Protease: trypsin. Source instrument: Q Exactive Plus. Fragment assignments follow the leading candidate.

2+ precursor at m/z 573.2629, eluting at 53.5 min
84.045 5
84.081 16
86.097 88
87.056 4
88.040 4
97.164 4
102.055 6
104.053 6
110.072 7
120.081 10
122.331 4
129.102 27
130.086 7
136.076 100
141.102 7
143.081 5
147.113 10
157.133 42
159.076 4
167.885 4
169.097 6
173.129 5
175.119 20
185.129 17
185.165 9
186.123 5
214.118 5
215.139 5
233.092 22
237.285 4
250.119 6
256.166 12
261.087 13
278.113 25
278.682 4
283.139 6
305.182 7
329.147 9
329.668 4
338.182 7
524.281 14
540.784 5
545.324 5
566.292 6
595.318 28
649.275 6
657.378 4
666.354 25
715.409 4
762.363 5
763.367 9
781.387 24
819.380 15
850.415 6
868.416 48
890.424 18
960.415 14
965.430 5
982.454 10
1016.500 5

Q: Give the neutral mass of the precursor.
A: The m/z less the proton mass (1.00728), all multiplied by 2, is 1144.511 Da.

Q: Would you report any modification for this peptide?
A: Yes, this peptide has deamidation on N4.

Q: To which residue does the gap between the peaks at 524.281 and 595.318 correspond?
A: The peaks are 71.037 apart, matching alanine (A) with residue mass 71.037.

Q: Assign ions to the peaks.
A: Y immonium = 136.076 | y8 = 868.416 | y5 = 595.318 | b2 = 278.113 | y6 = 666.354 | y7 = 781.387 | y1 = 175.119 | y4 = 524.281 | b2-NH3 = 261.087 | y9 = 982.454 | y7-H2O = 763.367 | y2 = 338.182 | a2 = 250.119 | y8-H2O = 850.415 | y9-NH3 = 965.430 | internal AA = 143.081 | N immonium = 87.056 | internal AS = 159.076

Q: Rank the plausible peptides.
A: YNSN(+0.98)AASVYR
Confidence: 0.99

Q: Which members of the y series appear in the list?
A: y1, y2, y4, y5, y6, y7, y8 and y9.

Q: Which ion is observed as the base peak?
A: The signal at m/z 136.076 corresponds to Y immonium, namely the immonium ion of tyrosine.

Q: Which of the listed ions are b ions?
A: b2.

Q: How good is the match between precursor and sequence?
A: m/z calculated: 573.2647. Resulting error: -3.2 ppm.